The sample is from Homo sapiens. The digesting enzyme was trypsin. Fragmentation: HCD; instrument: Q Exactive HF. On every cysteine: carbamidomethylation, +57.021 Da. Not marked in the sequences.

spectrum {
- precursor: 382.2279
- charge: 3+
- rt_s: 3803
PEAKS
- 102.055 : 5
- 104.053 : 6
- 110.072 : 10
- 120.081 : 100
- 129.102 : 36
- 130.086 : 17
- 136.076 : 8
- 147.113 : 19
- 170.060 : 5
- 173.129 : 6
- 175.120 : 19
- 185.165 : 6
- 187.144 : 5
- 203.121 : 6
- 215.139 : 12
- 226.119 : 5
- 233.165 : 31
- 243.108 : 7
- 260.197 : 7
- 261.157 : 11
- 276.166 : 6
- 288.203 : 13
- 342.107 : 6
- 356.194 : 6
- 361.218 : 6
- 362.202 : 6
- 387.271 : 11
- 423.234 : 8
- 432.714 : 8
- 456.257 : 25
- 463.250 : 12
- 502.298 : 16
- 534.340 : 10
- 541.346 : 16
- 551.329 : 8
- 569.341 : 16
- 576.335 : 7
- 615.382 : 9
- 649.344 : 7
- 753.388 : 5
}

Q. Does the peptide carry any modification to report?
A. Negative.

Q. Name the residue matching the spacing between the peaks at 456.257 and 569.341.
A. The spacing comes out at 113.084. That corresponds to leucine or isoleucine (L/I), residue mass 113.084.

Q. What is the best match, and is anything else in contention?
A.
1) REIGILTTNK - high

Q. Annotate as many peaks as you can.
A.
immonium E	102.055
y1-H2O	129.102
y1-NH3	130.086
y1	147.113
y2	261.157
b5-H2O 2+	276.166
y3	362.202
b4	456.257
y4	463.250
a5	541.346
b5-H2O	551.329
b5	569.341
y5	576.335

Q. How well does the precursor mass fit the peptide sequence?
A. With a calculated m/z of 382.2277, the error comes to +0.6 ppm.

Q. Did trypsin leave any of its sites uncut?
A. Uncut after R1; total 1.